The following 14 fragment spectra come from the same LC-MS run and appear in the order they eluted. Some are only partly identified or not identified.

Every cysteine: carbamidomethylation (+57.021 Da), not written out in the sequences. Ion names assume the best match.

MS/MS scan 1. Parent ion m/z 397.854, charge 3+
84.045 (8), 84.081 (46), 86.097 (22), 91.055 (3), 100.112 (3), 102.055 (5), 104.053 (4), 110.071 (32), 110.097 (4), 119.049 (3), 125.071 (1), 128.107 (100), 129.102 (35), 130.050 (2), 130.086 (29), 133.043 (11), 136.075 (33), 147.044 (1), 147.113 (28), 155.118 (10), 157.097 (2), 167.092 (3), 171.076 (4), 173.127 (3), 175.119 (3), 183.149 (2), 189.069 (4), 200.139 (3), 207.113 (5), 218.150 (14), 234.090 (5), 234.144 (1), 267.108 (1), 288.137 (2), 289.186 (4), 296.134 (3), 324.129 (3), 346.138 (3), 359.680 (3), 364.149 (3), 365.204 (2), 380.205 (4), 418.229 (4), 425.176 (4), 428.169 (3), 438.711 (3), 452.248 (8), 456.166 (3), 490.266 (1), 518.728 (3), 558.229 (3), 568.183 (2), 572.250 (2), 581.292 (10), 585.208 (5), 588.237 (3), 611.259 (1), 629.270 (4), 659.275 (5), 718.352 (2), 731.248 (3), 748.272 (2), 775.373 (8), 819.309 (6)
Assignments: 147.11 = y1, 218.15 = y2, 289.19 = y3, 452.25 = y4, 581.29 = y5, 718.35 = y6, 359.68 = y6^2, 775.37 = y7, 438.71 = y8^2, 518.73 = y9^2, 611.26 = b5, 129.10 = y1-18, 130.09 = y1-17, 200.14 = y2-18, 128.11 = a1, 288.14 = a2, 267.11 = HE internal, 296.13 = TGH internal, 324.13 = GHE internal, 346.14 = EYA-18 internal, 364.15 = EYA internal, 425.18 = TGHE internal, 456.17 = CTGH internal, 84.05 = E-18 immonium, 84.08 = K-17 immonium, 86.10 = L/I immonium, 102.06 = E immonium, 110.07 = H immonium, 133.04 = C(cam) immonium, 136.08 = Y immonium
Best candidate: [+42.0106]-LCTGHEYAAK
Conf.: 90%
Backbone bonds with an ion: 9 of 9
Stretches of unproven order: none

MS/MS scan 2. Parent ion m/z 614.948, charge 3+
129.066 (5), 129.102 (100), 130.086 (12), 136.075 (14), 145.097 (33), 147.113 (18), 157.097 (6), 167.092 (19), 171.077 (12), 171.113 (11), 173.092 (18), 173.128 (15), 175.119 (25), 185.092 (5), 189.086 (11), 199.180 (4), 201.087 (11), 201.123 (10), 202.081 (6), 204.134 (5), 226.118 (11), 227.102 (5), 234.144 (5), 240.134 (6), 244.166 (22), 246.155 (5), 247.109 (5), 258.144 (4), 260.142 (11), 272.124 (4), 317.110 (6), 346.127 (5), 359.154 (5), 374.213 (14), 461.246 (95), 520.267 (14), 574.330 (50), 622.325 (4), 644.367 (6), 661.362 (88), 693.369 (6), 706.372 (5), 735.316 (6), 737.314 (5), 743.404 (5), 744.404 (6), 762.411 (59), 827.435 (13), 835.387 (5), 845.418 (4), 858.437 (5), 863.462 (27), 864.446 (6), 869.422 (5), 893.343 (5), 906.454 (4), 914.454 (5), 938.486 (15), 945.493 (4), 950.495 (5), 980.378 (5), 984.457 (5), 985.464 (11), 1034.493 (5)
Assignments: 175.12 = y1, 246.16 = y2, 374.21 = y3, 461.25 = y4, 574.33 = y5, 661.36 = y6, 762.41 = y7, 863.46 = y8, 950.50 = y9, 260.14 = b2, 893.34 = b8, 980.38 = b9, 735.32 = b14^2, 744.40 = y7-18, 171.08 = ST-18 internal, 173.13 = SI-28 internal, 189.09 = ST internal, 201.12 = SI internal, 202.08 = NS internal, 240.13 = KE-18 internal, 258.14 = KE internal, 317.11 = SN[+0.9840]N internal
Best candidate: MKEGMSN[+0.9840]NSTTSISQAR
Conf.: 50%
Close rivals: MKEGMSNN[+0.9840]STTSISQAR, probability 45%
Positional isomers that this scan does not fully resolve.

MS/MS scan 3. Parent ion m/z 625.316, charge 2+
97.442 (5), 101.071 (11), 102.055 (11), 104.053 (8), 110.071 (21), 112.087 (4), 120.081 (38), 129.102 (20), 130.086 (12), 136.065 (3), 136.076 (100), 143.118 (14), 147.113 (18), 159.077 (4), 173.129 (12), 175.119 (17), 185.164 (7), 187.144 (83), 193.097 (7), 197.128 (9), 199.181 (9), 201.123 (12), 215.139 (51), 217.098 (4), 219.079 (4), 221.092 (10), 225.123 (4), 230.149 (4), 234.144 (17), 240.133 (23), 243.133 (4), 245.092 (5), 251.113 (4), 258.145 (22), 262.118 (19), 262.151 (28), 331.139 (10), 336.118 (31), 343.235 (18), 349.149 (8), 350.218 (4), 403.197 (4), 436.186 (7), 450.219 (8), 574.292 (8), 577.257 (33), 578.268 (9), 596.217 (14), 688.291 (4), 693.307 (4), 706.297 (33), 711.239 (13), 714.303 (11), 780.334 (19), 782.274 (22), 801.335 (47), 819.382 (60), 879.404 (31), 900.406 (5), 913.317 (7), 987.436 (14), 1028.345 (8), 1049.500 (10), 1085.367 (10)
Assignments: 147.11 = y1, 234.14 = y2, 450.22 = y4, 693.31 = y6, 780.33 = y7, 879.40 = y8, 1049.50 = y10, 201.12 = b2, 258.15 = b3, 129.10 = y1-18, 130.09 = y1-17, 240.13 = b3-18, 173.13 = a2, 230.15 = a3, 101.07 = Q immonium
Best candidate: LSGIVSDQTN[+0.9840]SK
Conf.: 95%
Backbone bonds with an ion: 8 of 11
Stretches of unproven order: L1-S2, D7-Q8, T9-N10

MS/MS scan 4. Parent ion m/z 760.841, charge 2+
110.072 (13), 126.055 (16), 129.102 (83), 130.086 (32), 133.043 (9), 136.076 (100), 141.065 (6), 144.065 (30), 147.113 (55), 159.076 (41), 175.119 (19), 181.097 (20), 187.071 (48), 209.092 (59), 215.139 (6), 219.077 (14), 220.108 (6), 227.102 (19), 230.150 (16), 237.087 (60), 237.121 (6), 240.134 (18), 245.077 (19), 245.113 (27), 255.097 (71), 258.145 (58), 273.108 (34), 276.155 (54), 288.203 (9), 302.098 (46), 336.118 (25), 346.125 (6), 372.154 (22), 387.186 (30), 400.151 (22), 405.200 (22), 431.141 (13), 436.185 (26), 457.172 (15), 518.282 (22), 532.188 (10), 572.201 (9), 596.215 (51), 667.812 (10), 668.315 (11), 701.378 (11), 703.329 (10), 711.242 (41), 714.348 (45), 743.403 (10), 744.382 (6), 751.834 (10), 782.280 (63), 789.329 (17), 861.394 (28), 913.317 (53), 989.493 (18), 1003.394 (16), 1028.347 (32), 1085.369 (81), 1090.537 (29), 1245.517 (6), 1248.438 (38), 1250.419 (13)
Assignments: -
Best candidate: unidentified

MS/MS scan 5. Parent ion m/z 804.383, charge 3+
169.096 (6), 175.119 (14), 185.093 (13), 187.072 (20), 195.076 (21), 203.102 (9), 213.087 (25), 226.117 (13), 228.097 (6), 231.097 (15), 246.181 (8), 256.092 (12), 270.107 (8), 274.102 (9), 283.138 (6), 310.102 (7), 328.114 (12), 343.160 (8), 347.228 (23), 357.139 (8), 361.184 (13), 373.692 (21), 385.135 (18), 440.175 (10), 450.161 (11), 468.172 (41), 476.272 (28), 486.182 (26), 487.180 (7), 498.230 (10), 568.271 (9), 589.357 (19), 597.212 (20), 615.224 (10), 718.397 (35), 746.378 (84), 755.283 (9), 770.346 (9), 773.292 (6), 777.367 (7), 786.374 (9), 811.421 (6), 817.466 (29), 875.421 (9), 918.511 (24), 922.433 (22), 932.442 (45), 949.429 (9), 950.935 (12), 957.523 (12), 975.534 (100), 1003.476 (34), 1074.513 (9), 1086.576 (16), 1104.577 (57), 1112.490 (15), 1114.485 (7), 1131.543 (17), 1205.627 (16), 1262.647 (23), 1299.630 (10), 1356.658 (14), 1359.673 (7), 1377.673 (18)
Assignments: 175.12 = y1, 875.42 = y8, 1131.54 = y21^2, 949.43 = b9, 231.10 = b4-17^2
Best candidate: M[+15.9949]SRSGSRNGDQWGVNPGGFVER isolated at M+2
Conf.: 35%

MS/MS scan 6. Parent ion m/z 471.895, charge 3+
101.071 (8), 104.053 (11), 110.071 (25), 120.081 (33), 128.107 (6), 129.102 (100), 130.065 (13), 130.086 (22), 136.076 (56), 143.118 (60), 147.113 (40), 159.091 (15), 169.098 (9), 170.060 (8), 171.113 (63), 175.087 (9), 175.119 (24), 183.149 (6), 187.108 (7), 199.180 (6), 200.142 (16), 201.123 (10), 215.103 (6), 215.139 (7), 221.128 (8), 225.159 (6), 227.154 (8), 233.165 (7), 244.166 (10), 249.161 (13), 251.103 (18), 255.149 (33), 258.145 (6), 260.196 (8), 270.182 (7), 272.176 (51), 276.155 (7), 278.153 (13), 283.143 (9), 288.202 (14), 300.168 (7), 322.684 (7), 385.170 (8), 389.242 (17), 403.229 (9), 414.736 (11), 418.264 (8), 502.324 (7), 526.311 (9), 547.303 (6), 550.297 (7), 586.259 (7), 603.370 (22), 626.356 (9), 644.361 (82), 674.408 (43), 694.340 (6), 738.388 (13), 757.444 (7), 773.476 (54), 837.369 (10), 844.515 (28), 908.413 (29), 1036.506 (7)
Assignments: 147.11 = y1, 278.15 = y2, 837.37 = y6, 908.41 = y7, 1036.51 = y8, 215.10 = b2, 129.10 = y1-18, 130.09 = y1-17, 187.11 = a2, 104.05 = M immonium, 136.08 = Y immonium, 159.09 = W immonium
Best candidate: VDYKADEW[+15.9949]LMK
Conf.: 65%

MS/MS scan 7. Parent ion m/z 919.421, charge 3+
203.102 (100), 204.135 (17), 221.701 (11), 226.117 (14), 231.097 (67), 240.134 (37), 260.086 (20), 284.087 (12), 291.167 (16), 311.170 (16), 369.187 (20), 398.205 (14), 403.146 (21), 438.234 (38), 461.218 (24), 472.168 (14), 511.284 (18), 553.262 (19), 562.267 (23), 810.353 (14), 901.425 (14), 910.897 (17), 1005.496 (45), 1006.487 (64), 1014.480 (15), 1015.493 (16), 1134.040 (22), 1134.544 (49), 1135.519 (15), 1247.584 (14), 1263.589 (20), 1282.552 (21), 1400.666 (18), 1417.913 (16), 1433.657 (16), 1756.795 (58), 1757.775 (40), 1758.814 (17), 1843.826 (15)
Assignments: 204.14 = y2, 291.17 = y3, 438.23 = y4, 553.26 = y5, 810.35 = y7, 1006.49 = y9, 1135.52 = y10, 1263.59 = y11, 1756.80 = y15, 1843.83 = y16, 1014.48 = y18^2, 1134.04 = y21^2, 231.10 = b2, 403.15 = b4, 472.17 = b5-18, 203.10 = a2, 226.12 = PQ internal, 240.13 = PAA internal, 260.09 = GDS internal, 311.17 = PAAA internal, 511.28 = PAAALS internal, 1134.54 = y21^2 iso1
Best candidate: TEGDSPAAALSPQMHQEPVQ[+0.9840]QDFSGK
Conf.: 45%
Close rivals: TEGDSPAAALSPQMHQEPVQQ[+0.9840]DFSGK, probability 40%; TEGDSPAAALSPQMHQ[+0.9840]EPVQQDFSGK, probability 10%
Positional isomers that this scan does not fully resolve.

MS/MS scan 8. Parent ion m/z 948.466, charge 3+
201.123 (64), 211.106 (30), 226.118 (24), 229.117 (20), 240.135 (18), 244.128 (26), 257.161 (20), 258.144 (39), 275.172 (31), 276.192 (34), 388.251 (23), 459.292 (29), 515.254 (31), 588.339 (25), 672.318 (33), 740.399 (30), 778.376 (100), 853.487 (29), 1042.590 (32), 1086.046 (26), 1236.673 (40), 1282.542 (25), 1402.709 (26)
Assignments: 275.17 = y2, 388.25 = y3, 459.29 = y4, 588.34 = y5, 1042.59 = y9, 1236.67 = y11, 1086.05 = y19^2, 229.12 = b2, 672.32 = b6, 257.16 = y2-18, 258.14 = y2-17, 211.11 = b2-18, 201.12 = a2, 244.13 = DK internal
Best candidate: EVEDKASAYEDQLQGHVQQVEALQK isolated at M+1
Conf.: 90%
Backbone bonds with an ion: 8 of 24
Stretches of unproven order: E1-V2, E3-A6, S7-Q14, G15-H16, V17-V20, Q24-K25

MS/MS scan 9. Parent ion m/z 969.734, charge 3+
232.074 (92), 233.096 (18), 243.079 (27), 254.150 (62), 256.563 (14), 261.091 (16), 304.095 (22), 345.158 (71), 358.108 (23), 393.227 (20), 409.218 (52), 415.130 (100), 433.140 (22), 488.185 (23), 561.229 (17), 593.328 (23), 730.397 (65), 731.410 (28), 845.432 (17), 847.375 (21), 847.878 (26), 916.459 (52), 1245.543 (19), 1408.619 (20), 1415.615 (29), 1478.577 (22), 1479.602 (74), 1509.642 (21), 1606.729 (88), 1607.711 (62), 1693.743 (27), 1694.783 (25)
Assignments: 409.22 = y3, 730.40 = y6, 845.43 = y7, 916.46 = y8, 1408.62 = y12, 1509.64 = y13, 1606.73 = y14, 1693.74 = y15, 847.38 = y15^2, 261.09 = b2, 433.14 = b4, 243.08 = b2-18, 358.11 = b3-18, 415.13 = b4-18, 233.10 = a2, 304.10 = MDG internal, 847.88 = y15^2 iso1
Best candidate: EMDGMDSGGVYASPTCSNMADHALSFR isolated at M+1
Conf.: 90%
Backbone bonds with an ion: 10 of 26
Stretches of unproven order: E1-M2, D3-G4, M5-A12, C16-M19, H22-L24, S25-R27

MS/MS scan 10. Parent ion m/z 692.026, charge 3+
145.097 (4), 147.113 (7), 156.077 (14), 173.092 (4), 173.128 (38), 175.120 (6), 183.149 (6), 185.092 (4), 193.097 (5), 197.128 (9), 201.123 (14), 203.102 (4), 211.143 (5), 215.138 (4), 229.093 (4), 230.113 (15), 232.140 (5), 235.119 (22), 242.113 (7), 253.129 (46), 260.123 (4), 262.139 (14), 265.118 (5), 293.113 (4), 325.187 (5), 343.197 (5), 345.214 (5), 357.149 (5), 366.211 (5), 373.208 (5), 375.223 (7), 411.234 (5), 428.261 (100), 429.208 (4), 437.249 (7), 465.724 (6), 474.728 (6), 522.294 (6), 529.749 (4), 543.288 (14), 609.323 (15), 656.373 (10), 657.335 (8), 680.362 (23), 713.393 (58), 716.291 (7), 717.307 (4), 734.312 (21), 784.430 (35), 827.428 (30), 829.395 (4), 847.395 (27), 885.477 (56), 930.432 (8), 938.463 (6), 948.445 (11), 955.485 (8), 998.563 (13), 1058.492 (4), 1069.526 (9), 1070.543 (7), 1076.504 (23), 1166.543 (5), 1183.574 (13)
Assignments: 175.12 = y1, 232.14 = y2, 428.26 = y4, 543.29 = y5, 656.37 = y6, 713.39 = y7, 784.43 = y8, 885.48 = y9, 998.56 = y10, 734.31 = b7, 847.40 = b8, 948.45 = b9, 474.73 = b9^2, 1076.50 = b10, 411.23 = y4-17, 197.13 = b2-17, 829.40 = b8-18, 930.43 = b9-18, 465.72 = b9-18^2, 1058.49 = b10-18, 529.75 = b10-18^2, 145.10 = TA-28 internal, 173.09 = TA internal, 215.14 = TL internal, 230.11 = TQ internal, 325.19 = LTQ-18 internal, 343.20 = LTQ internal
Best candidate: K[+14.0157]ACGDSTLTQITAGLDPVGR
Conf.: 70%
Close rivals: KACGD[+14.0157]STLTQITAGLDPVGR, probability 15%
Positional isomers that this scan does not fully resolve.

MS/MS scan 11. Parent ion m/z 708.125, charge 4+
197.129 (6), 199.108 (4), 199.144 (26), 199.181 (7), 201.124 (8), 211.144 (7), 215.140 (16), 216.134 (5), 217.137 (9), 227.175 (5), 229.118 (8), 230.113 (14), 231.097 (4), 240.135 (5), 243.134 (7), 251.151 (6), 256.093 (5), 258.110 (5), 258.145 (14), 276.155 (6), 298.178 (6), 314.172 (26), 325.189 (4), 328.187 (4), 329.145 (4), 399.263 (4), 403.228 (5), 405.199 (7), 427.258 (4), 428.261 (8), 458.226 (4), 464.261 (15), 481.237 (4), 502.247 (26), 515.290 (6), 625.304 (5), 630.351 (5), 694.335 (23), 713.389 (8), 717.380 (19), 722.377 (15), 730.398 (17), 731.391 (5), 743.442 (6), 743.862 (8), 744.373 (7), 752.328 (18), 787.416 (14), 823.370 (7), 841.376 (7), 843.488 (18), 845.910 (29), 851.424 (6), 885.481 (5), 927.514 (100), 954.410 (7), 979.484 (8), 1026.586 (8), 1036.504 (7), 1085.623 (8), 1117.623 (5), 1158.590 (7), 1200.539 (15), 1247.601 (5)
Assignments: 276.16 = y2, 405.20 = y3, 502.25 = y4, 630.35 = y5, 717.38 = y6, 927.51 = y8, 464.26 = y8^2, 1026.59 = y9, 231.10 = b2, 481.24 = b4, 1158.59 = b10, 694.34 = b12^2, 743.86 = b13^2, 845.91 = b15^2, 258.15 = y2-18, 713.39 = y13-17^2, 197.13 = VP internal, 201.12 = LS internal, 211.14 = PL internal, 215.14 = EL-28 internal, 216.13 = SK internal, 243.13 = EL internal, 251.15 = LH internal, 298.18 = PLS internal, 314.17 = LAE internal, 329.15 = NN[+0.9840]V internal
Best candidate: TELHLNHLAENN[+0.9840]VFGIVPLSKPEEK
Conf.: 55%
Close rivals: TELHLNHLAEN[+0.9840]NVFGIVPLSKPEEK, probability 35%; TELHLN[+0.9840]HLAENNVFGIVPLSKPEEK, probability 5%
Positional isomers that this scan does not fully resolve.

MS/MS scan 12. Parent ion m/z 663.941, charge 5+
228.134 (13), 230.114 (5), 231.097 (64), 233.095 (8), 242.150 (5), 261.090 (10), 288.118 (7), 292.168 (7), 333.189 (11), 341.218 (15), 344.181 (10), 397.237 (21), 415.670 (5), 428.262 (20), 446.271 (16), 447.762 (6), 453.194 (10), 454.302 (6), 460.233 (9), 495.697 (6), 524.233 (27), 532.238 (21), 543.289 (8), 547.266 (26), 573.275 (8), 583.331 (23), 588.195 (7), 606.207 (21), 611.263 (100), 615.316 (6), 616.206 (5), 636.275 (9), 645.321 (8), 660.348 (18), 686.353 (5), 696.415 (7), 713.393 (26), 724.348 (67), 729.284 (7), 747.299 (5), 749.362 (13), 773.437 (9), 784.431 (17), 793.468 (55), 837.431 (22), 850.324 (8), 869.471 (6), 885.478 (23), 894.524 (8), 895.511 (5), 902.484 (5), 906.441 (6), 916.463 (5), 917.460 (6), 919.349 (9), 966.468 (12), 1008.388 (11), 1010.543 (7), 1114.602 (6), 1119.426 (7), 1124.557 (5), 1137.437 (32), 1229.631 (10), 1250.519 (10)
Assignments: 333.19 = y3, 446.27 = y4, 583.33 = y5, 292.17 = y5^2, 696.42 = y6, 793.47 = y7, 397.24 = y7^2, 447.76 = y8^2, 1114.60 = y10, 1229.63 = y11, 615.32 = y11^2, 231.10 = b2, 344.18 = b3, 543.29 = b14^3, 428.26 = y4-18, 341.22 = IVQ internal, 453.19 = M[+15.9949]AHP internal, 454.30 = IVQL internal
Best candidate: TEIVQLLLQHM[+15.9949]AHPDAATTN[+0.9840]GYTPLHISAR
Conf.: 75%
Close rivals: TEIVQLLLQHMAHP[+15.9949]DAATTN[+0.9840]GYTPLHISAR, probability 10%
Positional isomers that this scan does not fully resolve.

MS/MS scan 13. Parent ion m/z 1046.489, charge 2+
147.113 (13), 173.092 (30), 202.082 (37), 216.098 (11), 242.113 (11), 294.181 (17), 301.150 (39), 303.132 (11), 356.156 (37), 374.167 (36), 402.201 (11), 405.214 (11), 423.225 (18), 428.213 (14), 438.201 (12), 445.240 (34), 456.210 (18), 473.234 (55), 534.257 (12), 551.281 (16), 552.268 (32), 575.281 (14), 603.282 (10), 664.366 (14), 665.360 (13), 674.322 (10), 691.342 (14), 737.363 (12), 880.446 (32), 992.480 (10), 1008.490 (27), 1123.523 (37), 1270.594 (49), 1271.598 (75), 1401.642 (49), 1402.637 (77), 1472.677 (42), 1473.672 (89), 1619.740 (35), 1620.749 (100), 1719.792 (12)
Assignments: 147.11 = y1, 294.18 = y2, 423.23 = y3, 551.28 = y4, 664.37 = y5, 880.45 = y7, 1008.49 = y8, 1123.52 = y9, 1270.59 = y10, 1401.64 = y11, 1472.68 = y12, 1619.74 = y13, 173.09 = b2, 374.17 = b4, 473.23 = b5, 691.34 = b7, 405.21 = y3-18, 534.26 = y4-17, 242.11 = b3-18, 356.16 = b4-18, 456.21 = b5-17, 603.28 = b6-17, 674.32 = b7-17, 445.24 = a5, 202.08 = SN internal, 216.10 = QS internal, 301.15 = SNV internal, 303.13 = TSN internal, 402.20 = TSNV internal, 1271.60 = y10 iso1, 1402.64 = y11 iso1
Best candidate: ATSNVFAMFDQSQ[+0.9840]IQEFK
Conf.: 80%
Close rivals: ATSNVFAMFDQSQIQ[+0.9840]EFK, probability 15%
Positional isomers that this scan does not fully resolve.

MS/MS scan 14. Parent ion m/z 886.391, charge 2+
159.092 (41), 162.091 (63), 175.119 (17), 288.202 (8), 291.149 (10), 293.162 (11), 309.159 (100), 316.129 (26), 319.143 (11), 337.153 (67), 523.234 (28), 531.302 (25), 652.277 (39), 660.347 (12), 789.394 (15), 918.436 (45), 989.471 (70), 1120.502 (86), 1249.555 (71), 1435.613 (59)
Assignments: 175.12 = y1, 288.20 = y2, 531.30 = y4, 660.35 = y5, 789.39 = y6, 918.44 = y7, 989.47 = y8, 1120.50 = y9, 1249.56 = y10, 1435.61 = y11, 337.15 = b2, 523.23 = b3, 652.28 = b4, 319.14 = b2-18, 162.09 = a1, 309.16 = a2, 316.13 = WE internal, 159.09 = W immonium
Best candidate: [+42.0106]-FFWEMAEEEGWIR
Conf.: 85%
Backbone bonds with an ion: 10 of 12
Stretches of unproven order: F1-F2, G10-W11

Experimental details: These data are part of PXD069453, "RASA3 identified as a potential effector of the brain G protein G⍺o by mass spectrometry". In terms of species, the sample is from Mus musculus. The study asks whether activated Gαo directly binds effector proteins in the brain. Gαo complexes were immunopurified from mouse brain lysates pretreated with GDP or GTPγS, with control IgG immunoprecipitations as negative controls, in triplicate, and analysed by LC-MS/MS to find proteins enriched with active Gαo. Recorded for this sample: material: whole brain lysate immunoprecipitate; treatment: anti-Gαo IP, GDP; dose: 100 µM nucleotide; extract: gel plug in-gel tryptic digest. Proteolysis was carried out with trypsin. Which instrument? Q Exactive Plus.